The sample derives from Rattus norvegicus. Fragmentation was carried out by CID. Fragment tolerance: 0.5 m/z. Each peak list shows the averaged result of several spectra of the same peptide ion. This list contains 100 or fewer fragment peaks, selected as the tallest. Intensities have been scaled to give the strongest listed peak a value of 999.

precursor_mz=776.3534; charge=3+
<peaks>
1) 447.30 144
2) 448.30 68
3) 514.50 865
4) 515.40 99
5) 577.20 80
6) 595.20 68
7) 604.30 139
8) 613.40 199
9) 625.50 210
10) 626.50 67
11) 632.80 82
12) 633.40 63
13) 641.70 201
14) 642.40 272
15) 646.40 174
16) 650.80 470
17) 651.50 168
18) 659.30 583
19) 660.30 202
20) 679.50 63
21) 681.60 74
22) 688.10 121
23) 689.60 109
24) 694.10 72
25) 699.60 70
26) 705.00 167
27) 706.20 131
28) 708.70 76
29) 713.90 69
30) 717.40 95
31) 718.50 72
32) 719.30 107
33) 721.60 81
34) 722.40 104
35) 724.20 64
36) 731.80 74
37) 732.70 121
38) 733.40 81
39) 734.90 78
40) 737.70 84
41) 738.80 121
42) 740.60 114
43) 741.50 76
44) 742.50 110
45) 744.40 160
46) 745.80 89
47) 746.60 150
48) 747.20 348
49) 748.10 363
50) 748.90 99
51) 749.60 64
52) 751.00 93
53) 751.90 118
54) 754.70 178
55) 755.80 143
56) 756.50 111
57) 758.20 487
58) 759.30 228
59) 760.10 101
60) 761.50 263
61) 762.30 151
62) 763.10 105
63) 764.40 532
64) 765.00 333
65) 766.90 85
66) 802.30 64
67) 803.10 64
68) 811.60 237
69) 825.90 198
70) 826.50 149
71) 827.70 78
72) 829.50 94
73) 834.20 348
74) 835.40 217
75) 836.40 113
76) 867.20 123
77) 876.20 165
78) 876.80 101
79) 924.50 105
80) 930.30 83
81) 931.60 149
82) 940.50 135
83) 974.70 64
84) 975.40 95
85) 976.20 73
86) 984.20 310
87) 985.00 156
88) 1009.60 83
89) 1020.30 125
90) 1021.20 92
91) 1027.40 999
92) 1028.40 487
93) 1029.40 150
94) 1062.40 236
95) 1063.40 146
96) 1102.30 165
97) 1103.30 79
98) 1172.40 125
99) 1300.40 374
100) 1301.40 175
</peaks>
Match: GGDMSEEKPGNPTPTAVPDGENK
Confidence: confident, 99%
Calculated monoisotopic mass: 2326.0383 Da
Bond coverage: 10 of 22
Protein: Thioredoxin-related transmembrane protein 2 (Tmx2, Q5XIK2)
Peak assignments:
* 577.20 = b6
* 613.40 = y12(2+)
* 650.80 = b13(2+)
* 659.30 = y6
* 660.30 = y6 M+1
* 688.10 = b7-18
* 747.20 = y15(2+)
* 758.20 = y7
* 759.30 = y7 M+1
* 802.30 = y16-18(2+)
* 811.60 = y16(2+)
* 834.20 = b8
* 930.30 = y9
* 940.50 = y18(2+)
* 984.20 = y19(2+)
* 1027.40 = y10
* 1028.40 = y10 M+1
* 1102.30 = b11
* 1103.30 = b11 M+1
* 1300.40 = b13
* 1301.40 = b13 M+1